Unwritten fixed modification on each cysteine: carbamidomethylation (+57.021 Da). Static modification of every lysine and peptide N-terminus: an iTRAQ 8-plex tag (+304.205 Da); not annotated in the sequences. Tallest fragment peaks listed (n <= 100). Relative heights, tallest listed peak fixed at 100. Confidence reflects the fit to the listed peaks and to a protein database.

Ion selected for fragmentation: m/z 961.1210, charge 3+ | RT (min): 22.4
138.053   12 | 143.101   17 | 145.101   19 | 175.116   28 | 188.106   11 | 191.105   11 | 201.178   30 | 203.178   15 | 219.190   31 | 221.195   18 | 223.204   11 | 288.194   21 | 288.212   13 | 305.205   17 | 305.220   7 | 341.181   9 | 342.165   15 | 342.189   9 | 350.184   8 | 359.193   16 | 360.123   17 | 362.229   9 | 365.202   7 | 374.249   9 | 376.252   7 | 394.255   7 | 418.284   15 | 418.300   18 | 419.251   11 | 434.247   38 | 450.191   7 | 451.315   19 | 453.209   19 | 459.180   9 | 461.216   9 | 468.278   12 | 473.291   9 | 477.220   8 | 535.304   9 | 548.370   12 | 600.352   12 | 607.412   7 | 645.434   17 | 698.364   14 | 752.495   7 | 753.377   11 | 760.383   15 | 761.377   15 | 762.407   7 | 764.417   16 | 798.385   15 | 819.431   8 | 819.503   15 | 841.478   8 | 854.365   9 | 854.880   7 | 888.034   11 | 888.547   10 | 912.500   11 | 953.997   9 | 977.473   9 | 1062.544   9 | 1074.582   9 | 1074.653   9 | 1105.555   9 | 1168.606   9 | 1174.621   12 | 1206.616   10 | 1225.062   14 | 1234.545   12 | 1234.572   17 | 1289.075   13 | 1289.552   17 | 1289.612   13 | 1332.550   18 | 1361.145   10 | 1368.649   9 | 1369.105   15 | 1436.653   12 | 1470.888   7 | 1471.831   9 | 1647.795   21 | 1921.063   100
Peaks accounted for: y1 175.12, b1 434.25, b2 535.30, y5 600.35, b3 698.36, y6 760.38, y14++ 854.37, b5 912.50, y10 1234.55, y11-NH3 1332.55, b11 1647.80
Candidate: ETYTLFDRDSDEESECQLPSR - 90%
Modified residues: only the fixed ones | Chemical formula: C113[13C]7H185N32[15N]O47S | Precursor error: +13.4 ppm | Intensity explained: 16% | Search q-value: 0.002 | Source protein: Bulb-type lectin domain-containing protein (Ahy_B08g092334, A0A444Y3V7) | Position in protein: 302-322 | Residues whose order the peaks leave open: T4-L5, F6-D7, R8-D11, E12-E15, Q17-S20

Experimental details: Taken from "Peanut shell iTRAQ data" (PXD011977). The sample originates from Arachis hypogaea. iTRAQ-labelled peptides pooled, fractionated by high-pH (pH 9.8) reversed-phase HPLC on a Prominence system, fractions analysed on a TripleTOF 5600. Conditions of this sample: run type: fraction series; material: shell; extract: high-pH reversed-phase peptide fraction; itraq channels: mixed treatment conditions. Proteins were digested with trypsin. Instrument for these spectra: TripleTOF 5600.